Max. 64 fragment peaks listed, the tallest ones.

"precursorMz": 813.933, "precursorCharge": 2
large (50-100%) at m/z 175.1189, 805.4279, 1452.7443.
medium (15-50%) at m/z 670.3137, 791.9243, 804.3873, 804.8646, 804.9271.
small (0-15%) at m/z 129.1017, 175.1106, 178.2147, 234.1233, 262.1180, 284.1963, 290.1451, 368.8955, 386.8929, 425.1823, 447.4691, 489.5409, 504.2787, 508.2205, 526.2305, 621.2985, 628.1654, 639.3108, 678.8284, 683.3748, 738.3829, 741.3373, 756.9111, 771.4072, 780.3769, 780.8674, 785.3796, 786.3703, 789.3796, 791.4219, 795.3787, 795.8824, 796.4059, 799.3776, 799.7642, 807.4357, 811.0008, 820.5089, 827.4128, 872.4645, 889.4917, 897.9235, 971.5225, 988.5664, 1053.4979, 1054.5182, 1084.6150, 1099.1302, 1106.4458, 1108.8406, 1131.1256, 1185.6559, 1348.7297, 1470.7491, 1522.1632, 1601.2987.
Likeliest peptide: NFYTLVTQRTLDR (99%)
Modifications: none
Formula: C72H115N21O22
Backbone bonds with an ion: 9 of 12
Peak identities: 805.4279 precursor-NH3++ | 175.1189 y1+ | 1452.7443 b12+ | 804.9271 precursor-H2O++ | 872.4645 y7-NH3+ | 738.3829 b6+ | 1185.6559 y10-NH3+ | 262.1180 b2+ | 234.1233 a2+ | 971.5225 y8-NH3+ | 425.1823 b3+ | 526.2305 b4+ | 1084.6150 y9-NH3+ | 621.2985 b5-H2O+ | 1348.7297 y11-NH3+ | 771.4072 y6-NH3+ | 683.3748 y11++ | 508.2205 b4-H2O+ | 756.9111 y12++ | 639.3108 b5+ | 504.2787 y4+ | 889.4917 y7+ | 988.5664 y8+ | 290.1451 y2+

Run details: Note that fragmentation was by HCD. Material: synthetic peptides.